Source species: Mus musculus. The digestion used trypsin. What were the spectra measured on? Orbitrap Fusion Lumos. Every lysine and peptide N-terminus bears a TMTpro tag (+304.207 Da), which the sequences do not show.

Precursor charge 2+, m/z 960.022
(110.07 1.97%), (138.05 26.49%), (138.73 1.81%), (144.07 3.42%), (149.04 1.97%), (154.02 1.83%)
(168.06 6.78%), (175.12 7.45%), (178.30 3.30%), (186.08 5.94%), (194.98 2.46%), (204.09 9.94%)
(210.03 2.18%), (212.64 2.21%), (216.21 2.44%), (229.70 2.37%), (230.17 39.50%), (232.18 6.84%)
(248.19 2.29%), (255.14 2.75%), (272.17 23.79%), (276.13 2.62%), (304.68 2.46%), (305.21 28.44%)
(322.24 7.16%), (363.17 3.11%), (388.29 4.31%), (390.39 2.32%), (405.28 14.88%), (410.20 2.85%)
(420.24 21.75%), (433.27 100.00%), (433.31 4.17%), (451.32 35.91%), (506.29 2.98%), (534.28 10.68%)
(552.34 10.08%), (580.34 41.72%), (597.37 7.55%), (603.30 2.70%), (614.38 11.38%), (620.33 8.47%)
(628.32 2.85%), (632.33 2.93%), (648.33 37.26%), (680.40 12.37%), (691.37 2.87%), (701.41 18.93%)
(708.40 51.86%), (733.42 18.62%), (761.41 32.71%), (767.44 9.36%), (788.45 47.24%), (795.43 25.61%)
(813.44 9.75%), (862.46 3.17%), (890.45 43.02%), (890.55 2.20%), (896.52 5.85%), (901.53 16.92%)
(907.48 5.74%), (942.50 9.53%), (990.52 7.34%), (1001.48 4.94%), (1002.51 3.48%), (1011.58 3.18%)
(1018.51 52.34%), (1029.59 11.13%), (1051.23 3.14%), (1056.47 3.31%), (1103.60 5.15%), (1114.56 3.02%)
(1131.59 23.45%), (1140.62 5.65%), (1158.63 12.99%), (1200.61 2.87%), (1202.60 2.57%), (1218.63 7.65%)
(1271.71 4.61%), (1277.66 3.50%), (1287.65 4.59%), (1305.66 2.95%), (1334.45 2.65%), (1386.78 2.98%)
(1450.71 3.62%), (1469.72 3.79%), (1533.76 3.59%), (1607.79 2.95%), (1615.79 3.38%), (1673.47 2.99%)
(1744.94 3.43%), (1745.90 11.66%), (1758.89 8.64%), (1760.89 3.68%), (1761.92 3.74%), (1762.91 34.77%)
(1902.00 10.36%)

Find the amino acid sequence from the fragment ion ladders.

The precursor at m/z 960.022 with charge 2+ has a neutral mass of 1918.029 Da.

We read the y series from the C-terminus, starting from water plus a proton (19.018):
y1 451.32: +432.30 = K(+304.21)
y2 614.38: +163.06 = Y
y3 701.41: +87.03 = S
y4 788.45: +87.04 = S
y5 901.53: +113.08 = L/I
y6 1029.59: +128.06 = Q
y7 1158.63: +129.04 = E
y8 1271.71: +113.08 = L/I
MH+ minus the last y ion: 647.33 = an open gap

b-ion series, N-terminus onward, starting at 1.007 (a proton):
b1 420.24: +419.23 = D with the terminal +304.21
b2 534.28: +114.04 = N
b3 648.33: +114.05 = N
b4 761.41: +113.08 = L/I
b5 890.45: +129.04 = E
b6 1018.51: +128.06 = Q
b7 1131.59: +113.08 = L/I
b8 1218.63: +87.04 = S
b9 1305.66: +87.03 = S
Between the last b ion and the whole peptide (MH+ - H2O): 595.37 = a gap that could be K(+304.21) + Y

The matching sequence is DNNIEQISSYK, which has a calculated mass of 1918.029 Da. Note that the steps do not separate L from I.

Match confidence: 99%
Peak assignments:
y1 +K: 451.32
y2 +Y: 614.38
y3 +S: 701.41
y4 +S: 788.45
y5 +I: 901.53
y6 +Q: 1029.59
y7 +E: 1158.63
y8 +I: 1271.71
b1 +D: 420.24
b2 +N: 534.28
b3 +N: 648.33
b4 +I: 761.41
b5 +E: 890.45
b6 +Q: 1018.51
b7 +I: 1131.59
b8 +S: 1218.63
b9 +S: 1305.66
y1-H2O: 433.31
y6-H2O: 1011.58
y7-H2O: 1140.62
b6-NH3: 1001.48
b7-NH3: 1114.56
b8-H2O: 1200.61
b9-H2O: 1287.65
b10-H2O: 1450.71
a2: 506.29
a3: 620.33
a4: 733.42
a6: 990.52
a7: 1103.60
a9: 1277.66
intact tag: 305.21